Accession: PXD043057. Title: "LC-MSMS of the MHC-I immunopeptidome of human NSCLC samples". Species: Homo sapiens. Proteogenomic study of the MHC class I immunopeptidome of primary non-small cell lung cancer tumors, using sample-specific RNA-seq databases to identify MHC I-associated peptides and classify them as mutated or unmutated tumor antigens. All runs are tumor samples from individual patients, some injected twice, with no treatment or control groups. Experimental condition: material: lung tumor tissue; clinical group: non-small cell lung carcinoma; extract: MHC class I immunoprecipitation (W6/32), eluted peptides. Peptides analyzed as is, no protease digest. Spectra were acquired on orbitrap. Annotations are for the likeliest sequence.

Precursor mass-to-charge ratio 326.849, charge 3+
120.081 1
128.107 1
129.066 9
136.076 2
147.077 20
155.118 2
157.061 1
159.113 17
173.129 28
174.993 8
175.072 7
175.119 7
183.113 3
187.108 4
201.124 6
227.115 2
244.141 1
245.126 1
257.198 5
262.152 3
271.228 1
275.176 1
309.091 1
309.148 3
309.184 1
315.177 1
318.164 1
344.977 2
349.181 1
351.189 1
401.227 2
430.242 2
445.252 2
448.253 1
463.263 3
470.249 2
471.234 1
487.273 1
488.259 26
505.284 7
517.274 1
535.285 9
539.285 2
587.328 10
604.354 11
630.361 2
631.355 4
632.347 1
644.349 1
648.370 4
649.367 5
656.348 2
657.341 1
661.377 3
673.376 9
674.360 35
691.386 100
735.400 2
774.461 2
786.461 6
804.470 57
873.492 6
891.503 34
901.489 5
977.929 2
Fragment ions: y6 691.386 | y7 804.470 | y6-NH3 674.360 | y8 891.503 | int. SI-CO 173.129 | y4-NH3 488.259 | a2 147.077 | int. SV-CO 159.113 | y5 604.354 | y5-NH3 587.328 | y6-H2O 673.376 | y1 175.119 | y4 505.284 | b2 175.072 | y7-H2O 786.461 | y8-H2O 873.492 | int. SI 201.124 | int. SV 187.108 | y2 262.152 | int. SI-H2O 183.113 | y3-NH3 401.227 | int. SVSR 430.242 | y2-NH3 245.126 | y2-H2O 244.141 | b2-H2O 157.061 | y4-H2O 487.273
Rank 1: SSISVSRSR - confident, 99%
Modifications: none
Theoretical neutral mass: 977.5254 Da
Share of listed intensity explained: 80%
Backbone bonds with an ion: 7 of 8
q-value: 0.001
Precursor neutral mass: 977.525 Da
Stretches of unproven order: S6-R7